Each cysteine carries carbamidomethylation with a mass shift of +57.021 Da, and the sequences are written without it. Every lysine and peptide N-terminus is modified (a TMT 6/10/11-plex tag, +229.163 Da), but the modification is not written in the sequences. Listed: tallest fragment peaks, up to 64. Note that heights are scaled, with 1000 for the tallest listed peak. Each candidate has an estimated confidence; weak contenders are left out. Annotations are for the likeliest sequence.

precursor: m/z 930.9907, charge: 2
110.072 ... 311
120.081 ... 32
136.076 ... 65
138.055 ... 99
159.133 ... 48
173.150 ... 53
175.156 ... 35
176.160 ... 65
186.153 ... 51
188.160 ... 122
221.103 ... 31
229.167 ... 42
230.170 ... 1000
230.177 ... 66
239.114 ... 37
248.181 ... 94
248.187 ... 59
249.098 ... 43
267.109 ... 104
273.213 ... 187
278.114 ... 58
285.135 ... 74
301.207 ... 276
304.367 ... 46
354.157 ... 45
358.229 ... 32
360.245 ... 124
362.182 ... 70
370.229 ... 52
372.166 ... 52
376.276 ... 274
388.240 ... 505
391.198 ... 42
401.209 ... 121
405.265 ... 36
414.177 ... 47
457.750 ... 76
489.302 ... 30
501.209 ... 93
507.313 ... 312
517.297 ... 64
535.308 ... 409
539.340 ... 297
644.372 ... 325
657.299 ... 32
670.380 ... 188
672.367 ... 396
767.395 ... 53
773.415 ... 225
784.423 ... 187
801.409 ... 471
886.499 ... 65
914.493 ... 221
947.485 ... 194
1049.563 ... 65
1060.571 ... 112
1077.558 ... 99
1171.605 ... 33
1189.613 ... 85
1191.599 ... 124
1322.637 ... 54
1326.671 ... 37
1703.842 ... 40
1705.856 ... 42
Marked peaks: 376.276 y1 +K, 539.340 y2 +Y, 670.380 y3 +M, 784.423 y4 +N, 947.485 y5 +Y, 1060.571 y6 +L, 1189.613 y7 +E, 1326.671 y8 +H, 301.207 b1 +A, 388.240 b2 +S, 535.308 b3 +F, 672.367 b4 +H, 801.409 b5 +E, 401.209 b5(2+), 914.493 b6 +L, 457.750 b6(2+), 1077.558 b7 +Y, 1191.599 b8 +N, 1322.637 b9 +M, 767.395 y4-17, 1171.605 y7-18, 370.229 b2-18, 517.297 b3-18, 273.213 a1, 360.245 a2, 507.313 a3, 644.372 a4, 773.415 a5, 886.499 a6, 1049.563 a7, 239.114 internal HE-28, 249.098 internal HE-18, 267.109 internal HE, 278.114 internal YN, 285.135 internal FH, 354.157 internal SFH-18, 372.166 internal SFH, 391.198 internal LYN, 414.177 internal FHE, 501.209 internal SFHE, 110.072 imm(H), 120.081 imm(F), 136.076 imm(Y), 230.170 cleaved tag
Potential peptides:
  ASFHELYNMYK 99%
PTMs: only the fixed ones
Chemical formula: C81[13C]8H131N17[15N]2O22S
Monoisotopic mass: 1859.9646 Da
Share of listed intensity explained: 87%
Bond coverage: 10 of 10
Taxon: Homo sapiens
Residues the ladder does not order: none

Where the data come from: The sample derives from Homo sapiens. The proteins underwent trypsin digestion. Mass spectrometer Q Exactive HF, fragmentation HCD.